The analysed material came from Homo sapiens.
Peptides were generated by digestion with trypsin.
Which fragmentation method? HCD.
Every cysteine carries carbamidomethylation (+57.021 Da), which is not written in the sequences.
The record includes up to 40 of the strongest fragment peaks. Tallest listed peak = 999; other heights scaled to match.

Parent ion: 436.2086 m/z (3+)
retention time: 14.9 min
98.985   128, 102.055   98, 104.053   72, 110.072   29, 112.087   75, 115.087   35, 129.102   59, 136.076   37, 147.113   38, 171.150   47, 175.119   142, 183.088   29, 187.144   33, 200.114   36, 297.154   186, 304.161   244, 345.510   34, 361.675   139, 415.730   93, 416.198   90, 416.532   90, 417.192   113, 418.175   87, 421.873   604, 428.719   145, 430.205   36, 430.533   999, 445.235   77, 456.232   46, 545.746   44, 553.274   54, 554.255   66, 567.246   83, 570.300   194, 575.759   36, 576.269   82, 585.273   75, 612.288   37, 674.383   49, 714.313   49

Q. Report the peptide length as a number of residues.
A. It contains 9 residues.

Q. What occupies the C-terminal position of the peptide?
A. Arginine, R.

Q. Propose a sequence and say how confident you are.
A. (carb)-RQQEEMMRR
Est. probability: 0.99

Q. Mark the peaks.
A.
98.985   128 unknown, 102.055   98 imm E, 104.053   72 imm M, 110.072   29 unknown, 112.087   75 imm R-NH3, 115.087   35 unknown, 129.102   59 unknown, 136.076   37 unknown, 147.113   38 unknown, 171.150   47 unknown, 175.119   142 y1, 183.088   29 unknown, 187.144   33 unknown, 200.114   36 b1, 297.154   186 y4(2+), 304.161   244 unknown, 345.510   34 unknown, 361.675   139 y5(2+), 415.730   93 unknown, 416.198   90 unknown, 416.532   90 unknown, 417.192   113 y6-H2O(2+), 418.175   87 unknown, 421.873   604 unknown, 428.719   145 unknown, 430.205   36 p-H2O(3+), 430.533   999 p-NH3(3+), 445.235   77 y3-NH3, 456.232   46 b3, 545.746   44 y8-NH3(2+), 553.274   54 unknown, 554.255   66 y8(2+), 567.246   83 unknown, 570.300   194 unknown, 575.759   36 unknown, 576.269   82 y4-NH3, 585.273   75 b4, 612.288   37 unknown, 674.383   49 unknown, 714.313   49 b5

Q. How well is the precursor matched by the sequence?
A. With a calculated m/z of 436.2083, the error comes to +0.7 ppm.

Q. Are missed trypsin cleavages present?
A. 2 missed, following R1 and R8.

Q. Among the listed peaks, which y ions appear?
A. y1, y4, y5 and y8.